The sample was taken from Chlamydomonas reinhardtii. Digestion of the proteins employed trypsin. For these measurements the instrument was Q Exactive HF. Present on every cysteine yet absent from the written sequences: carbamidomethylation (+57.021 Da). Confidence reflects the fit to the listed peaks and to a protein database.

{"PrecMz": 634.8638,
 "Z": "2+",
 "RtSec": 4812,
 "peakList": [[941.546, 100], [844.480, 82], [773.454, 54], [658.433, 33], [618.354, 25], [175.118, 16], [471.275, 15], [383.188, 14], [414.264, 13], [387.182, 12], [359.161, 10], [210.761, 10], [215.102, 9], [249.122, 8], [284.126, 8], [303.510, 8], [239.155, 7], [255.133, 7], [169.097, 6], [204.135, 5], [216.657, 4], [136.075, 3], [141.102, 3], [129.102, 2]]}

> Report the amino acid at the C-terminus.
R (arginine).

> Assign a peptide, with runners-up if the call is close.
VDLPADVSALLR [99%]

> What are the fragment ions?
| m/z | ion |
|---|---|
| 175.12 | y_1 |
| 658.43 | y_6 |
| 773.45 | y_7 |
| 844.48 | y_8 |
| 941.55 | y_9 |
| 471.28 | y_9++ |
| 215.10 | b_2 |
| 141.10 | internal PA-CO |
| 169.10 | internal PA |
| 284.13 | internal PAD |

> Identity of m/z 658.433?
The signal at m/z 658.433 is annotated y_6: the last 6 residues (VSALLR), charge 1+.

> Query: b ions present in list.
b2.

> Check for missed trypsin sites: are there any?
Missed sites: 0.